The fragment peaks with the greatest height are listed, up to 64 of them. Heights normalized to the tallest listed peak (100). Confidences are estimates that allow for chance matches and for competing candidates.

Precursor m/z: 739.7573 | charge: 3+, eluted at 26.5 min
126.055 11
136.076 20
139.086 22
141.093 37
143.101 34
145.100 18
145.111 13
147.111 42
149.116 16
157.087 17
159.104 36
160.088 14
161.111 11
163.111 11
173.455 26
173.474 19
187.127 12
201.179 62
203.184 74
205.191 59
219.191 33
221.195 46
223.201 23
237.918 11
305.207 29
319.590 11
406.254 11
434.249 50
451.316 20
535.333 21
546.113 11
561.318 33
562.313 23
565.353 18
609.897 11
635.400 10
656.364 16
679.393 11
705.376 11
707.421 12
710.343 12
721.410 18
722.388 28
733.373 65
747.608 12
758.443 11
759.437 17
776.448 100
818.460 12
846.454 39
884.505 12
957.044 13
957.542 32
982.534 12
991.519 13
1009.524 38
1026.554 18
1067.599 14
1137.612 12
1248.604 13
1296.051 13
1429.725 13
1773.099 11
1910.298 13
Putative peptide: (itraq8)-EQGNIYK(itraq8)PNNK(itraq8) (confident)
PTMs: an iTRAQ 8-plex tag on the N-terminus, an iTRAQ 8-plex tag on K7 and an iTRAQ 8-plex tag on K11; Matched intensity: 34%; Backbone bonds with an ion: 9 of 10
Annotated peaks: 136.076 is Imm-Y; 305.207 is cleaved tag; 406.254 is a(1); 434.249 is b(1); 451.316 is y(1); 562.313 is b(2); 565.353 is y(2); 679.393 is y(3); 705.376 is a(4); 721.410 is b(7)²⁺; 733.373 is b(4); 758.443 is y(4)-H2O; 759.437 is y(4)-NH3; 776.448 is y(4); 818.460 is b(9)-NH3²⁺; 846.454 is b(5); 991.519 is b(6)-H2O; 1009.524 is b(6)

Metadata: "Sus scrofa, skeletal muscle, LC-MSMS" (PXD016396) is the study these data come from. Species sampled: Sus scrofa domesticus. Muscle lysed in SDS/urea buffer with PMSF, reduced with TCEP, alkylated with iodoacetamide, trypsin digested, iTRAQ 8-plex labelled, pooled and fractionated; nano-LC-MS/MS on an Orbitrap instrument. Enzymatic digestion was performed using trypsin. Tandem mass spectra were obtained on Orbitrap Fusion by means of HCD fragmentation.